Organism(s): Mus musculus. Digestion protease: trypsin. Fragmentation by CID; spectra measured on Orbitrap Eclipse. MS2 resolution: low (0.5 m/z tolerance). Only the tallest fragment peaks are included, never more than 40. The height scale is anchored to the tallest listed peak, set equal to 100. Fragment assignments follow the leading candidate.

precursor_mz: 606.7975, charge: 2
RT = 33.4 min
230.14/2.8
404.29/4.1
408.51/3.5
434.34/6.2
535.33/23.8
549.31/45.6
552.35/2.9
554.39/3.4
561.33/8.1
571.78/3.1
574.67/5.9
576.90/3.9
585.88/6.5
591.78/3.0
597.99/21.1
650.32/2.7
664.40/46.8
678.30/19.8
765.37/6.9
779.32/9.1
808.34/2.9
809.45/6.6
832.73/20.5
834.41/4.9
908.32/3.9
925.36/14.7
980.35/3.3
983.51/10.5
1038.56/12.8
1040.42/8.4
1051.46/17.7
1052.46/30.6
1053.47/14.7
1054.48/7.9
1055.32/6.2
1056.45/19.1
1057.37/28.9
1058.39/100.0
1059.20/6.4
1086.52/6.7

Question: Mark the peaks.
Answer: 535.33 [y(4)+], 664.40 [y(5)+], 779.32 [y(6)+], 434.34 [b(1)+], 549.31 [b(2)+], 678.30 [b(3)+], 765.37 [b(4)+], 925.36 [b(5)+], 1038.56 [b(6)+], 650.32 [a(3)+], 597.99 [prec-H2O++]

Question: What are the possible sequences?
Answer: (+304.21)-EDESC(+57.02)LR [0.99]